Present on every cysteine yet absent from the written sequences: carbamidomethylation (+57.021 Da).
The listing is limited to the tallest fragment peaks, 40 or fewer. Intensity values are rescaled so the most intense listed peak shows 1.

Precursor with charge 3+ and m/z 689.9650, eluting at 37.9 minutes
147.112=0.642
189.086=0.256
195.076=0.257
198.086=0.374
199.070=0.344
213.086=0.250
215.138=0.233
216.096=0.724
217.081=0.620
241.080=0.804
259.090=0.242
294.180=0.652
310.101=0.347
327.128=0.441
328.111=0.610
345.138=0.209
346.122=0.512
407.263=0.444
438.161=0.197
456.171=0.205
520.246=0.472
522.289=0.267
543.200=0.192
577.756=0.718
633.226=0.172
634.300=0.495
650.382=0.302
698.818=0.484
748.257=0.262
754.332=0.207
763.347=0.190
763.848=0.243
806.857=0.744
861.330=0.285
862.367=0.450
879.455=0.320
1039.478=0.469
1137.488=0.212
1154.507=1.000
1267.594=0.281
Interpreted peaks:
  147.112 y1
  189.086 int. ES-28
  198.086 int. SQ-18
  199.070 int. ES-18
  213.086 a2
  216.096 int. SQ
  217.081 int. ES
  241.080 b2
  259.090 int. EE
  294.180 y2
  310.101 b3-18
  327.128 int. ESQ-18
  328.111 b3
  345.138 int. ESQ
  346.122 int. SEE
  407.263 y3
  438.161 b4-18
  456.171 b4
  520.246 y8(2+)
  522.289 y4
  543.200 b5
  577.756 y9(2+)
  634.300 y10(2+)
  650.382 y5
  698.818 y11(2+)
  754.332 y12-18(2+)
  763.347 y12(2+)
  763.848 y12(2+) isotope
  806.857 y13(2+)
  862.367 y14-17(2+)
  879.455 y7
  1039.478 y8
  1137.488 y9-17
  1154.507 y9
  1267.594 y10
Sequence: [-17.0265]-QESQSEEIDCNDKDLFK
Certainty: 99%
Close rivals: n/a
Modifications: cyclisation to pyroglutamate on the N-terminus
Elemental formula: C85H130N22O36S
Calculated monoisotopic mass: 2066.8739 Da
Mass error: -0.3 ppm
From protein: Kininogen-1 (KNG1, P01042)
Taxon: Homo sapiens
Observed mass: 2066.873 Da

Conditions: The specimen is from Homo sapiens. Conditions of this sample: material: urine; method: MStern blot, Q Exactive, 75 min gradient, DDA. Peptides were fragmented with HCD.